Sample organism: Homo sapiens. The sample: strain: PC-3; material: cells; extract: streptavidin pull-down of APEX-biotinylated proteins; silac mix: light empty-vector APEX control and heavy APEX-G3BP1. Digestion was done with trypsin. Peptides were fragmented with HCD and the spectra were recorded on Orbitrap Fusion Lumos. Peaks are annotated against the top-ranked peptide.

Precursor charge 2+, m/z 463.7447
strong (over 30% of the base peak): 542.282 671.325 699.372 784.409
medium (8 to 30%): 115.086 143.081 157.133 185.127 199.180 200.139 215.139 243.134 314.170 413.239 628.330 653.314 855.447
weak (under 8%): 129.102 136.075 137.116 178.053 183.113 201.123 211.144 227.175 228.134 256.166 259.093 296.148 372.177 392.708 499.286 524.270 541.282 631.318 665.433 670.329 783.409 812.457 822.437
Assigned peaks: [(185.13, "y1 +R[Label:13C(6)15N(4)]"), (314.17, "y2 +E"), (413.24, "y3 +V"), (542.28, "y4 +E"), (671.33, "y5 +E"), (784.41, "y6 +L"), (392.71, "y6^2"), (855.45, "y7 +A"), (143.08, "b2 +AA"), (256.17, "b3 +L"), (524.27, "y4-H2O"), (653.31, "y5-H2O"), (115.09, "a2"), (215.14, "internal-LE-CO"), (243.13, "internal-LE"), (259.09, "internal-EE"), (372.18, "internal-LEE")]
Best candidate: AALEEVER[Label:13C(6)15N(4)]
Confidence: secure
Runners-up: none in contention
Mods: a heavy SILAC label on R8 | Calculated monoisotopic mass: 925.4744 Da | Precursor mass error: +0.5 ppm | Share of listed intensity explained: 73% | Bond coverage: 7 of 7 | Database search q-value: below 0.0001 | Measured neutral mass: 925.475 Da | Order not fixed by the main ion series: none